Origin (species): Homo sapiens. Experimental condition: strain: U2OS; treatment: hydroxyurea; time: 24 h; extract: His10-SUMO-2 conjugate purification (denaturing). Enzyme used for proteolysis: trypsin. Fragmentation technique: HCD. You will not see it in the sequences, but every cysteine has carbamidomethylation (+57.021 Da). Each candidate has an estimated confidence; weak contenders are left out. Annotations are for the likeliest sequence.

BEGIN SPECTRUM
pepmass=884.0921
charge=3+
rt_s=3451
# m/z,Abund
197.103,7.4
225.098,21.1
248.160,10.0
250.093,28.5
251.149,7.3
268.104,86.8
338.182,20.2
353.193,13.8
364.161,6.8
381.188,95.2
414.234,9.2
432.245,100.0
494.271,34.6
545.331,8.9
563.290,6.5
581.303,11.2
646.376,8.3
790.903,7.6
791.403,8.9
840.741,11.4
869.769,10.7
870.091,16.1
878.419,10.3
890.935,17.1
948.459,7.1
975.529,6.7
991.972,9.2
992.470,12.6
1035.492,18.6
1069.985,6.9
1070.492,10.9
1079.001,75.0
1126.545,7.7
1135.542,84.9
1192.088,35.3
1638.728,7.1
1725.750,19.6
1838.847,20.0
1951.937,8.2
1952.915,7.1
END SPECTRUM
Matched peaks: y(2) 248.160 | y(4) 432.245 | y(5) 545.331 | y(6) 646.376 | y(9) 975.529 | y(14)++ 790.903 | y(16)++ 890.935 | y(17)++ 948.459 | y(18)++ 991.972 | y(19)++ 1035.492 | y(20)++ 1079.001 | y(21)++ 1135.542 | y(22)++ 1192.088 | y(23)+++ 840.741 | b(2) 268.104 | b(3) 381.188 | b(4) 494.271 | b(5) 581.303 | y(4)-H2O 414.234 | y(20)-H2O++ 1069.985 | y(21)-H2O++ 1126.545 | b(2)-H2O 250.093 | b(5)-H2O 563.290 | a(3) 353.193 | prec-NH3+++ 878.419 | HL internal 251.149 | y(14)++ isotope 791.403 | y(18)++ isotope 992.470 | y(20)-H2O++ isotope 1070.492
Possible sequences:
1. [+43.0058]-SHLLSSSDAEGNYRDSLETLPSTK	firm
Monoisotopic mass: 2649.2518 Da; Error: +1.0 ppm; Backbone bonds with an ion: 14 of 23; From protein: Nucleosome-remodeling factor subunit BPTF (BPTF, Q12830); Observed mass: 2649.254 Da; Residues whose order the peaks leave open: A9-E10, G11-D15, S16-E18, P21-S22, T23-K24